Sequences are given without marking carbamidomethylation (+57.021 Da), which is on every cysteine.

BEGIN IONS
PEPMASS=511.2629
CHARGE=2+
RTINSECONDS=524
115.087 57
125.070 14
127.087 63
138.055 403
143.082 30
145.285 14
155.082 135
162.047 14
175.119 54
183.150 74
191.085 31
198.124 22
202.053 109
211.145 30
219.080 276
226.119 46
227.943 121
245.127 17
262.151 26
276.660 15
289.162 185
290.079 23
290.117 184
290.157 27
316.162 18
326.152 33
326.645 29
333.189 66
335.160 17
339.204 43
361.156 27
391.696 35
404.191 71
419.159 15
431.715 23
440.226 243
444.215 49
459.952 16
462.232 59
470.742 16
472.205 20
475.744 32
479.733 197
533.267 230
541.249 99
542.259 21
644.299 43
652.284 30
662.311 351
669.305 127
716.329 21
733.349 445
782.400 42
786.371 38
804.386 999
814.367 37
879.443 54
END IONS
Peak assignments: 115.087: a2, 125.070: b2-H2O, 143.082: b2, 175.119: y1, 289.162: y2, 326.645: y5-NH3++, 335.160: y5++, 339.204: int(PIQ), 391.696: y6++, 404.191: y3, 431.715: y7-NH3++, 440.226: y7++, 475.744: y8++, 541.249: y4, 652.284: y5-NH3, 669.305: y5, 716.329: b7-NH3, 782.400: y6, 879.443: y7
Best candidate: AAPIQHN[+0.9840]NR (prob. 0.98)
PTMs: deamidation on N7
Chemical formula: C42H68N16O14
Intensity explained: 22%
Bond coverage: 8 of 8
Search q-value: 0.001
Species: Heterocephalus glaber
Residues whose order the peaks leave open: none

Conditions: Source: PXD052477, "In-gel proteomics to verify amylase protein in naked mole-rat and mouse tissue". The study's record names Mus musculus and Heterocephalus glaber. The study asks how naked mole-rat hearts handle glycogen under anoxia and whether amylase protein is present in naked mole-rat and mouse organs. Heart, liver and brain homogenates from both species were separated by SDS-PAGE, and bands in the expected amylase size ranges were excised and analysed by proteomics to verify amylase. Conditions of this sample: extract: in-gel tryptic digest. The peptides result from digestion with trypsin. MS instrument: Orbitrap Exploris 480 | fragmentation: HCD.